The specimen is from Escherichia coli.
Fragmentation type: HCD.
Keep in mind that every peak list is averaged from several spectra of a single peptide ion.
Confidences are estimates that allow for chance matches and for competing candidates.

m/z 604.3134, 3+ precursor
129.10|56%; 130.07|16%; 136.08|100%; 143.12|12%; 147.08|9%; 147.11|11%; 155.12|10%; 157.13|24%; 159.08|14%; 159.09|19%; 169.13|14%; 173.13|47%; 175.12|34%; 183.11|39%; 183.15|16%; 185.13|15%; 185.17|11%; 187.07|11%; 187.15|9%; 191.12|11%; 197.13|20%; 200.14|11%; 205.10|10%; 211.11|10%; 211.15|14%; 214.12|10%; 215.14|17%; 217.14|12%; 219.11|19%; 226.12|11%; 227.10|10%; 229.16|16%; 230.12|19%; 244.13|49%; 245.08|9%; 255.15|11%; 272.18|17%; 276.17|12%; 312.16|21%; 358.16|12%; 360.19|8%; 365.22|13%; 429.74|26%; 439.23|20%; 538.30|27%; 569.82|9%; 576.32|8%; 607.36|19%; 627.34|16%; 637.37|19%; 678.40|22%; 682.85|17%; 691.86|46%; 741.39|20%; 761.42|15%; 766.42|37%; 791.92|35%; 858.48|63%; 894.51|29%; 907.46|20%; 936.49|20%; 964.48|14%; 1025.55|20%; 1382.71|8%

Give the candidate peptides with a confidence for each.
EVTVEDLMKEVVTYR - 99%

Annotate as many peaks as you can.
- y1, 175.12
- y3, 439.23
- y4, 538.30
- y5, 637.37
- y6, 766.42
- y7, 894.51
- y8, 1025.55
- y9 2+, 569.82
- y10 2+, 627.34
- y11, 1382.71
- y11 2+, 691.86
- y12 2+, 741.39
- y13 2+, 791.92
- y11-H2O 2+, 682.85
- b2-H2O, 211.11
- b3-H2O, 312.16
- int. EDL, 358.16
- immonium Y, 136.08

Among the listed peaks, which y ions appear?
y1, y3, y4, y5, y6, y7, y8, y9, y10, y11, y12 and y13.

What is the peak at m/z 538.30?
The identity of the m/z 538.30 peak is y4: the last 4 residues (VTYR), charge 1+.

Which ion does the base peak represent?
Ion: immonium Y. m/z: 136.08. Corresponds to the immonium ion of tyrosine.